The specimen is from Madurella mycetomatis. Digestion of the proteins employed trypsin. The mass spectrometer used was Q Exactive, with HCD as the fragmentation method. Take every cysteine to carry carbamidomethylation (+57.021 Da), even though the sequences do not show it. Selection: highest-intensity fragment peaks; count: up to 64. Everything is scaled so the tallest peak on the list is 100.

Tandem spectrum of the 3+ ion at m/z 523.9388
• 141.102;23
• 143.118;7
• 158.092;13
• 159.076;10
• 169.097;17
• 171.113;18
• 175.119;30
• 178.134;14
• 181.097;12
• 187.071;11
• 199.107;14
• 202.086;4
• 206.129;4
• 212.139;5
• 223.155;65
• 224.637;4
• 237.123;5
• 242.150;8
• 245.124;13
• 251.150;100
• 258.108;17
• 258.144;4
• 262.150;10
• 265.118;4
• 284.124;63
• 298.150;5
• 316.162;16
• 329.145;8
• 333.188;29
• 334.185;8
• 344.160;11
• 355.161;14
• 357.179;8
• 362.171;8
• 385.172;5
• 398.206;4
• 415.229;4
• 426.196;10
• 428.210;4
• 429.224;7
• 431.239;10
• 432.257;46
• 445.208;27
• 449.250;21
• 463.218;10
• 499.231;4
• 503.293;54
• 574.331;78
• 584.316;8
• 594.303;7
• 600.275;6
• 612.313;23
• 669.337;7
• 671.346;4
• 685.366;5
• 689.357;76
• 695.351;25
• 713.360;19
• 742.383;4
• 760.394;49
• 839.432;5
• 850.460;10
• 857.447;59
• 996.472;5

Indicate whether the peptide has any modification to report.
None.

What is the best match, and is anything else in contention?
HLPTYTPADAAVASR
Estimated confidence: high, 99%

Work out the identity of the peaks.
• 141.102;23 internal PA-CO
• 143.118;7 internal AV-CO
• 158.092;13 y1-NH3
• 159.076;10 internal AS
• 169.097;17 internal PA
• 171.113;18 internal AV
• 175.119;30 y1
• 178.134;14 unknown
• 181.097;12 internal PT-H2O
• 187.071;11 internal AD
• 199.107;14 internal PT
• 202.086;4 unknown
• 206.129;4 unknown
• 212.139;5 unknown
• 223.155;65 a2
• 224.637;4 unknown
• 237.123;5 internal TY-CO
• 242.150;8 internal AAV
• 245.124;13 y2-NH3
• 251.150;100 b2
• 258.108;17 internal ADA
• 258.144;4 internal VAS
• 262.150;10 y2
• 265.118;4 internal TY
• 284.124;63 internal PAD
• 298.150;5 unknown
• 316.162;16 y3-NH3
• 329.145;8 internal ADAA
• 333.188;29 y3
• 334.185;8 unknown
• 344.160;11 internal PTY-H2O
• 355.161;14 internal PADA
• 357.179;8 internal DAAV
• 362.171;8 internal PTY
• 385.172;5 internal TPAD
• 398.206;4 unknown
• 415.229;4 y4-NH3
• 426.196;10 internal PADAA
• 428.210;4 unknown
• 429.224;7 y9(2+)
• 431.239;10 b4-H2O
• 432.257;46 y4
• 445.208;27 unknown
• 449.250;21 b4
• 463.218;10 internal PTYT
• 499.231;4 unknown
• 503.293;54 y5
• 574.331;78 y6
• 584.316;8 a5
• 594.303;7 b5-H2O
• 600.275;6 unknown
• 612.313;23 b5
• 669.337;7 unknown
• 671.346;4 y7-H2O
• 685.366;5 a6
• 689.357;76 y7
• 695.351;25 b6-H2O
• 713.360;19 b6
• 742.383;4 y8-H2O
• 760.394;49 y8
• 839.432;5 y9-H2O
• 850.460;10 unknown
• 857.447;59 y9
• 996.472;5 b9

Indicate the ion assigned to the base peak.
The peak at m/z 251.150 is b2: the first 2 residues (HL), charge 1+.

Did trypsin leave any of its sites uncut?
Missed sites: 0.